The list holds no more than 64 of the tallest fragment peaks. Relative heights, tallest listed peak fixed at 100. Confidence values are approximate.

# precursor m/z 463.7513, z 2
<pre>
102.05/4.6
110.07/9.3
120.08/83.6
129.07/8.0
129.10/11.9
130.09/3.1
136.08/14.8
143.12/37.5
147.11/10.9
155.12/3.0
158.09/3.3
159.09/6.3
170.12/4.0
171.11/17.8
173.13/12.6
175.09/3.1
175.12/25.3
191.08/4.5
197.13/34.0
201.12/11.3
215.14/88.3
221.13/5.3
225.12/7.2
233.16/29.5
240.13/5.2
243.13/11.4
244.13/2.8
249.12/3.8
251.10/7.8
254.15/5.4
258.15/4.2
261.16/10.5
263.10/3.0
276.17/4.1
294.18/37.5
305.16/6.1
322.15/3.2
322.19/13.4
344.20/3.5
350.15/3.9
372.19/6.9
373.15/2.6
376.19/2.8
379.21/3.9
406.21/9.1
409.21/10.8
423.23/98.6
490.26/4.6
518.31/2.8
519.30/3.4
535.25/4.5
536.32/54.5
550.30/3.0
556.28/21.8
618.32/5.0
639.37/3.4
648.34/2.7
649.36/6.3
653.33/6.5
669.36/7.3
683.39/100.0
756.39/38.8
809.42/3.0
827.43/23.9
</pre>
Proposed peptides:
1. VASIFDFK [0.99]
Chemical formula: C45H67N9O12; Intensity explained: 33%; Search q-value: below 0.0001; Protein: Ectonucleoside triphosphate diphosphohydrolase 3 (ENTPD3, O75355); Protein positions: 338-345; Order not shown by the fragments: none
Peaks accounted for: [(120.08, "Imm-F"), (129.10, "y1-H2O"), (130.09, "y1-NH3"), (143.12, "a2"), (147.11, "y1"), (171.11, "b2"), (240.13, "b3-H2O"), (258.15, "b3"), (276.17, "y2-H2O"), (294.18, "y2"), (376.19, "internal IFD"), (409.21, "y3"), (556.28, "y4"), (669.36, "y5"), (756.39, "y6"), (809.42, "y7-H2O"), (827.43, "y7")]

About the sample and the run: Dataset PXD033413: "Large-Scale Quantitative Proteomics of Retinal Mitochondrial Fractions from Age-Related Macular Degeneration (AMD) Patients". Organism of origin: Homo sapiens. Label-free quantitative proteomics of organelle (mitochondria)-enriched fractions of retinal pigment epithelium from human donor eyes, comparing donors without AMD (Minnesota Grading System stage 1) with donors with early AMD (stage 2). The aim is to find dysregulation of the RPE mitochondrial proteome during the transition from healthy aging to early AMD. Recorded for this sample: material: retinal pigment epithelium, organelle-enriched fraction; clinical group: early AMD (Minnesota Grading System stage 2). The proteins were cleaved with trypsin. Recorded on Orbitrap Fusion Lumos.